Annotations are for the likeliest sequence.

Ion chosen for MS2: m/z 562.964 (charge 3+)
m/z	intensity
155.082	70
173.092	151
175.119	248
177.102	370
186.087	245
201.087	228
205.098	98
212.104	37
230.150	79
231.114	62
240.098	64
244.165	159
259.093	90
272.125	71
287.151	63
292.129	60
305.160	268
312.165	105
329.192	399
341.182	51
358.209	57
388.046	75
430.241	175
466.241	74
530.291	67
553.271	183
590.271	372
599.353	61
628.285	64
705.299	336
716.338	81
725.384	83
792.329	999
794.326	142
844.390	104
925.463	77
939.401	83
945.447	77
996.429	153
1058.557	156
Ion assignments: 244.165 = y2, 358.209 = y3, 599.353 = y5, 1058.557 = y9, 272.125 = b3, 341.182 = y3-17
ID: AAEQTKPAYQQINPK
Est. probability: 0.90
Mods: none
Bonds covered: 5 of 14
Neutral mass: 1685.870 Da
Order not shown by the fragments: A1-E3, Q4-K6, P7-Q10, Q11-I12, P14-K15

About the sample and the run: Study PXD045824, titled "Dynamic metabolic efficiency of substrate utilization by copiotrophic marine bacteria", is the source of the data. Species in the dataset: Alteromonas macleodii and Ruegeria pomeroyi DSS-3. The sample: strain: DSS-3; material: cells; medium: acetate. Protease used: trypsin. Acquisition was done on Orbitrap Fusion.